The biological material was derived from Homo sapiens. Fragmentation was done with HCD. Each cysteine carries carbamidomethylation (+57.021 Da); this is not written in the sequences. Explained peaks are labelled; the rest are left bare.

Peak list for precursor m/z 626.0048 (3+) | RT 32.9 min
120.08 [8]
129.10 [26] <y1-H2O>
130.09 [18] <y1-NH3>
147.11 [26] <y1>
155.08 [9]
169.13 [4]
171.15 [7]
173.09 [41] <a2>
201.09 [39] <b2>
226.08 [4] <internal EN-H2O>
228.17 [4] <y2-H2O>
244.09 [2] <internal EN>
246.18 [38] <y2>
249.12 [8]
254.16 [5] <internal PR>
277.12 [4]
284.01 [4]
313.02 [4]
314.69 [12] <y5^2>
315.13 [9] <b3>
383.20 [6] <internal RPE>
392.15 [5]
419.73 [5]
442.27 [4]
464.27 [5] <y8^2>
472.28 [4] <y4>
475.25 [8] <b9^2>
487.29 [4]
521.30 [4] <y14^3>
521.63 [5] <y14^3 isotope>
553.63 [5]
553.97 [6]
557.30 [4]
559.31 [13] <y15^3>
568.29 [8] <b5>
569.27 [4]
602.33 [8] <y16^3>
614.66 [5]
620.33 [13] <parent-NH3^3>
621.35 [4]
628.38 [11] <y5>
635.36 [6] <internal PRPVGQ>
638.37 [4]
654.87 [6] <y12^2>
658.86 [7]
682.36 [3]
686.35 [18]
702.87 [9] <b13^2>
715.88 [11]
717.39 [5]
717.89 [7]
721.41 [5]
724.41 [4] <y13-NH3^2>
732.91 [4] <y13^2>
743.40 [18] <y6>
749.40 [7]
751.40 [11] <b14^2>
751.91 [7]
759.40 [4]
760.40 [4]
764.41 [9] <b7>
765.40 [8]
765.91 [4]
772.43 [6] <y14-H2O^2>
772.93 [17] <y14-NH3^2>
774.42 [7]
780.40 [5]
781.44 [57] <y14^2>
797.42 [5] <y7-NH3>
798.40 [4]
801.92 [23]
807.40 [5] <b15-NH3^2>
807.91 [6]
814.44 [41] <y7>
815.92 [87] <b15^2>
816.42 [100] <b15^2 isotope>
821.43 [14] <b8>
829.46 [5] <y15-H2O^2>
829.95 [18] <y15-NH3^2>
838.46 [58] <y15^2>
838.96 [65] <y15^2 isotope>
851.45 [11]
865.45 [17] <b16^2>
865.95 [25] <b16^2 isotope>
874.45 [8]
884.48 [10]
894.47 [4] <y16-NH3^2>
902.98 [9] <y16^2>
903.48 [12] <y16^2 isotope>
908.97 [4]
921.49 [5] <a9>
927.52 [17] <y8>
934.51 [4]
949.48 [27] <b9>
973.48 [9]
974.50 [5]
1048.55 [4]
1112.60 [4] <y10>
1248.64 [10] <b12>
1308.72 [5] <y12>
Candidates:
  AENPRPVGQLADRPEVK, 99%
Theoretical neutral mass: 1874.9963 Da; Mass error: -2.0 ppm; Protein: Reticulon-1 (RTN1, Q16799); Location: 371-387; Species: Homo sapiens